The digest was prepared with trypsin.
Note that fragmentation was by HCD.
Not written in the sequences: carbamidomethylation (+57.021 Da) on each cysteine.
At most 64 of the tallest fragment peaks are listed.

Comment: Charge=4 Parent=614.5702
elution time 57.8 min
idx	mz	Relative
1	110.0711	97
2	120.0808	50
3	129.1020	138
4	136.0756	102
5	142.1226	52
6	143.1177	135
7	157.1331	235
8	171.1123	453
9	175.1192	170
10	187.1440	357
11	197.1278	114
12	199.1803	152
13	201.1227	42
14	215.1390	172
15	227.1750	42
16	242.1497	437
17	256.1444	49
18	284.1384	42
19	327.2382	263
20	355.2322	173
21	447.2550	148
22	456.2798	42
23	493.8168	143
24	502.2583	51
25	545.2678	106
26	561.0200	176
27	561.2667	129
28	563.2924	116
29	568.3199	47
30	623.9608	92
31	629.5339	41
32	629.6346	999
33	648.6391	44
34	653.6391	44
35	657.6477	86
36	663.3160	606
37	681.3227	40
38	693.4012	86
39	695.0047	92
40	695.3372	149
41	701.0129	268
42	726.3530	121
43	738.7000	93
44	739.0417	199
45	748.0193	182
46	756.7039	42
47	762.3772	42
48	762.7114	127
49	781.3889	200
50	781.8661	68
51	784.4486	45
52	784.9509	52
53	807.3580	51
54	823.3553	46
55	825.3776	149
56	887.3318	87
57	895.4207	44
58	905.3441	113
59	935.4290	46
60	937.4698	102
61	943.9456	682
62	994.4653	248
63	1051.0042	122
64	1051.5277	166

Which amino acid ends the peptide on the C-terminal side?
Arginine (R).

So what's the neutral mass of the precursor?
Take the m/z, subtract 1.00728, multiply what remains by 4, and you get 2454.252 Da.

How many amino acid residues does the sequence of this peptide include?
21 residues long.

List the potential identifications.
* LGAILTPNDGRCHLEDNLYKR (prob. 0.99)

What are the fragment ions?
y(15)^3+ (629.6346); y(15)^2+ (943.9456); y(16)^3+ (663.3160); b(2) (171.1123); b(3) (242.1497); int. LT-28 (187.1440); y(17)^3+ (701.0129); a(4) (327.2382); y(16)^2+ (994.4653); y(20)^3+ (781.3889); b(4) (355.2322); int. LT (215.1390); y(1) (175.1192); int. IL-28 (199.1803); a(2) (143.1177); y(17)^2+ (1051.0042); int. LT-18 (197.1278); immonium Y (136.0756); y(7) (937.4698); immonium H (110.0711); y(18)^3+ (738.7000); y(5) (693.4012); y(15)-17^2+ (935.4290); y(14)^2+ (895.4207); int. IL (227.1750); y(19)^3+ (762.3772)